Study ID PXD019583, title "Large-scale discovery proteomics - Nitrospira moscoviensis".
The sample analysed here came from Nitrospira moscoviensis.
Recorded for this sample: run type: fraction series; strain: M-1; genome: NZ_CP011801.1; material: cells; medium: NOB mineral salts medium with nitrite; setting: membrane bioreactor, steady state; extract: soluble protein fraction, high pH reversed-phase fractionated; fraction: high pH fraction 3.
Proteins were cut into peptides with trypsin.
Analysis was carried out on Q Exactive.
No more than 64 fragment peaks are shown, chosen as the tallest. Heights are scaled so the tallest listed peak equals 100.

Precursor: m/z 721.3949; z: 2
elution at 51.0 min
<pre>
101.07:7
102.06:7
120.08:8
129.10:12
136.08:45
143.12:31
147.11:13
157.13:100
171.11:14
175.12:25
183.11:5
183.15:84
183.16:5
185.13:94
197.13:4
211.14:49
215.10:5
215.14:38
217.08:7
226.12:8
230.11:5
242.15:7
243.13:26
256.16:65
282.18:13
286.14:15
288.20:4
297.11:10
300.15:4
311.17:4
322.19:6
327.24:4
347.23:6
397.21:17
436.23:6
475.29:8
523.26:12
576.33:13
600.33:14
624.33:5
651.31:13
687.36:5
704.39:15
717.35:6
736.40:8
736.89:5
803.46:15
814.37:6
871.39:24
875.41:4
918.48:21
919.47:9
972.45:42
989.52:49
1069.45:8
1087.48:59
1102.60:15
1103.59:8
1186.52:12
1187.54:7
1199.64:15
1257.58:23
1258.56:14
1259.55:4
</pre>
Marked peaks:
y1 +K	147.11
y3 +SI	347.23
y4 +Q	475.29
y5 +T	576.33
y6 +Q	704.39
y7 +V	803.46
y8 +D	918.48
y9 +A	989.52
y10 +L	1102.60
y11 +P	1199.64
y11 2+	600.33
b2 +IE	243.13
y1-H2O	129.10
y6-NH3	687.36
a2	215.14
int PLA	282.18
int ADV	286.14
int LAD	300.15
int PLAD	397.21
int PLADVQ	624.33
immonium Q	101.07
immonium E	102.06
Matches:
1. IEPLADVQTQSIK	firm
Mods: none
Elemental formula: C63H108N16O22
Backbone bonds with an ion: 10 of 12
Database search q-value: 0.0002
Protein: DNA polymerase III subunit alpha (dnaE, A0A0K2GC83)
Location: 1064-1076
Neutral mass: 1440.775 Da
Order taken from the database: I1-E2, S11-I12
Probably mixed in: AIAVDTGYQSNFR, charge 2, m/z 721.35; its peaks: y1 175.12, b2 185.13, b3 256.16, y2 322.19, y3 436.23, y4 523.26, y5 651.31, y7 871.39, y8 972.45, y9 1087.48, y11 1257.58